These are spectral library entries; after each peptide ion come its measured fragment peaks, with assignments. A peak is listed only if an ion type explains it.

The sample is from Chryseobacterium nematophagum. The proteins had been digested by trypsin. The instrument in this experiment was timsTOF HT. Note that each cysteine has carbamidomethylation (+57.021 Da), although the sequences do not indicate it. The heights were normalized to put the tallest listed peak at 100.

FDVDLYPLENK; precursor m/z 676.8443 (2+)
BEGIN PEAKS
  477.20 25 = b4
  600.34 100 = y5
  763.40 96 = y6
  876.48 32 = y7
  991.52 41 = y8
  1090.58 31 = y9
END PEAKS
ID confidence: firm, 99%

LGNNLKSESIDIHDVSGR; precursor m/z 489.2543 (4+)
BEGIN PEAKS
  418.24 23 = y4
  533.27 80 = y5
  657.82 20 = y12^2
  670.33 100 = y6
  721.87 20 = y13^2
  783.41 22 = y7
  898.44 32 = y8
  912.43 33 = y17-NH3^2
  1098.55 32 = y10
  1227.62 38 = y11
  1314.64 47 = y12
  1442.72 38 = y13
  1822.89 19 = y17-H2O
END PEAKS
ID confidence: firm, 99%